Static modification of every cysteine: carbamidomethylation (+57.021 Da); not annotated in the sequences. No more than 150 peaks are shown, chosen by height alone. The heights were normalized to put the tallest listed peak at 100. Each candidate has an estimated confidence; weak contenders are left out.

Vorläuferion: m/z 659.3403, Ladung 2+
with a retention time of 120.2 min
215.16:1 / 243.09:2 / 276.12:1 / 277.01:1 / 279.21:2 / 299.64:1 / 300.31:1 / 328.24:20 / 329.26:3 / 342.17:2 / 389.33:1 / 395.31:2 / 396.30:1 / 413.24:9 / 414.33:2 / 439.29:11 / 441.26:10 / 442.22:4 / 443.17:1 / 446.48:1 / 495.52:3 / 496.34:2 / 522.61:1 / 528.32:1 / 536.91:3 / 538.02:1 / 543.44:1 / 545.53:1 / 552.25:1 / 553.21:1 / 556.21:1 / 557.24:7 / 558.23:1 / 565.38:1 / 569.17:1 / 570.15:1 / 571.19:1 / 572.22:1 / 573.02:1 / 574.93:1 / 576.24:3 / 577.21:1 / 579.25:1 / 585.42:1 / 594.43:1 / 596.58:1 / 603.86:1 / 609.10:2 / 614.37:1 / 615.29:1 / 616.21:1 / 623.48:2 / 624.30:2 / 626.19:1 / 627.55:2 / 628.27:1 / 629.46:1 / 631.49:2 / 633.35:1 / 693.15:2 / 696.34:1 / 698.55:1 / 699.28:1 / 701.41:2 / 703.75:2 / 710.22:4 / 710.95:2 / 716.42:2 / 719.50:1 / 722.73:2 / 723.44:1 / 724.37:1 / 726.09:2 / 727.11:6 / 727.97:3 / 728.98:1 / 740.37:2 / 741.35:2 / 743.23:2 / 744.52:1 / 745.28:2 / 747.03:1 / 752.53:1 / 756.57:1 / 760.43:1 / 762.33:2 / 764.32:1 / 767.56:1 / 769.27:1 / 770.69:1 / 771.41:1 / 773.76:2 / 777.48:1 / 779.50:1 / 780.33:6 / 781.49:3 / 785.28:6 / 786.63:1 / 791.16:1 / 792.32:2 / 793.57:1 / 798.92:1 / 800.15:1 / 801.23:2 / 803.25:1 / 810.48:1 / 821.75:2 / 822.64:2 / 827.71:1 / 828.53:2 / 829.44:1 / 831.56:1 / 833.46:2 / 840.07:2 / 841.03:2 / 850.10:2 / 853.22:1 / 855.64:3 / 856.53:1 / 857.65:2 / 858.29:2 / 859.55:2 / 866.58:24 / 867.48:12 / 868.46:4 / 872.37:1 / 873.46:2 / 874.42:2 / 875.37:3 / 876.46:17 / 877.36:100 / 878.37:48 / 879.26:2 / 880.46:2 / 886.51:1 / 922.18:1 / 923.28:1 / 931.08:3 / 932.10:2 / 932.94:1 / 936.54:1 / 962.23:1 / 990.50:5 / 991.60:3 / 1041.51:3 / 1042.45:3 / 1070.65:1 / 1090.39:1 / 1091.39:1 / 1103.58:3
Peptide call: VDIIPGFEFDR[Label:13C(6)15N(4)] (very high, 99%)
Modifications: a heavy SILAC label on R11; Calculated mass: 1316.6640 Da; Intensity explained: 43%; Bonds covered: 5 of 10; Protein match: Aminopeptidase B (RNPEP, Q9H4A4); Position in protein: 471-481; Species: Homo sapiens; Observed mass: 1316.666 Da
Labelled peaks:
877.36	y7
878.37	y7 isotope
328.24	b3
439.29	y7++
441.26	b4
413.24	a4
780.33	y6
442.22	b4 isotope
781.49	y6 isotope
1103.58	y9
576.24	y4
577.21	y4 isotope

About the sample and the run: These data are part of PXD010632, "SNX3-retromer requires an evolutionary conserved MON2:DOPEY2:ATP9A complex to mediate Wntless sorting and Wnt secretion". organism=Homo sapiens. SILAC-labelled (light/medium/heavy) RPE-1 cells lysed in NP40 buffer; GFP nanotrap immunoisolation; pooled beads eluted in LDS buffer; SDS-PAGE separation; LC-MS/MS on LTQ Orbitrap Velos. Sample details: strain: RPE-1; material: cell lysate; extract: GFP nanotrap immunoprecipitation; silac channels: GFP (light), GFP-SNX3 (medium), GFP-SNX12 (heavy). Digested with trypsin. For these measurements the instrument was LTQ Orbitrap Velos and fragmentation was done by CID. Fragment tolerance: 0.5 m/z.